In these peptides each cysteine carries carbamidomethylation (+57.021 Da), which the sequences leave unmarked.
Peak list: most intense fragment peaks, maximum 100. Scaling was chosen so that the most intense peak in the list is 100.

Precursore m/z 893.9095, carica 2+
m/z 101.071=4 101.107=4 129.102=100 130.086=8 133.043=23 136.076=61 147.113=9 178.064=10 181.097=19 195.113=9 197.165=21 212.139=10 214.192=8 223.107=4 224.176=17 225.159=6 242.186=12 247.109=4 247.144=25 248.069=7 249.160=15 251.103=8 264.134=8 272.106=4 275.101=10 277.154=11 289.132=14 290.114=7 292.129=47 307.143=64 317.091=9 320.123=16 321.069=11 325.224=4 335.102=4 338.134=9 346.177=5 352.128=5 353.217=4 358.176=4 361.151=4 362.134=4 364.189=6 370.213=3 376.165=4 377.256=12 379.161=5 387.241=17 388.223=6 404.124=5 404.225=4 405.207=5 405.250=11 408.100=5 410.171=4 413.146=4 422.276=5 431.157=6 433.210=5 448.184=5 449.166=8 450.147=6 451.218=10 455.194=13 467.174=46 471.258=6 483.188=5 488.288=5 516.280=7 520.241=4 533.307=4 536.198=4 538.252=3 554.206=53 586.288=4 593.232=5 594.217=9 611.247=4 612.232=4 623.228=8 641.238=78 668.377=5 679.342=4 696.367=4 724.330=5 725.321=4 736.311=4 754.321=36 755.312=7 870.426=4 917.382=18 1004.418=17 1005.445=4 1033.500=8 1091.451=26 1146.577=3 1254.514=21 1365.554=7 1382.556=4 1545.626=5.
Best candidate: KLYQYSSYLSSCCK (confident)
Modifications: only the fixed ones
Backbone bonds with an ion: 12 of 13
Order not fixed by the main ion series: K1-L2
Labelled peaks: imm. Q at 101.071, a1 at 101.107, y1-H2O at 129.102, y1-NH3 at 130.086, imm. C(cam) at 133.043, imm. Y at 136.076, y1 at 147.113, a2 at 214.192, internal YS-CO at 223.107, b2-H2O at 224.176, b2-NH3 at 225.159, b2 at 242.186, internal SC at 248.069, internal LY-CO at 249.160, internal YS at 251.103, internal YQ-CO at 264.134, internal LY at 277.154, y2-H2O at 289.132, y2-NH3 at 290.114, internal YQ at 292.129, y2 at 307.143, internal SSC-H2O at 317.091, internal YSS-H2O at 320.123, internal CC at 321.069, internal SSC at 335.102, internal YSS at 338.134, internal SYL-H2O at 346.177, internal QYS-H2O at 361.151, internal SYL at 364.189, a3 at 377.256, internal QYS at 379.161, b3-H2O at 387.241, b3-NH3 at 388.223, b3 at 405.250, internal SCC at 408.100, internal LSSC at 448.184, y3-H2O at 449.166, y3-NH3 at 450.147, internal SSYL at 451.218, internal YQY at 455.194, y3 at 467.174, b4-NH3 at 516.280, b4 at 533.307, y4-H2O at 536.198, y4 at 554.206, y5-H2O at 623.228, y5 at 641.238, a5 at 668.377, b5-NH3 at 679.342, b5 at 696.367, y6-H2O at 736.311, y6 at 754.321, y7 at 917.382, y8 at 1004.418, b8 at 1033.500, y9 at 1091.451, b9 at 1146.577, y10 at 1254.514, y11-NH3 at 1365.554, y12 at 1545.626

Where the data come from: The sample: run type: standard. Which fragmentation method? HCD. Material: synthetic peptides.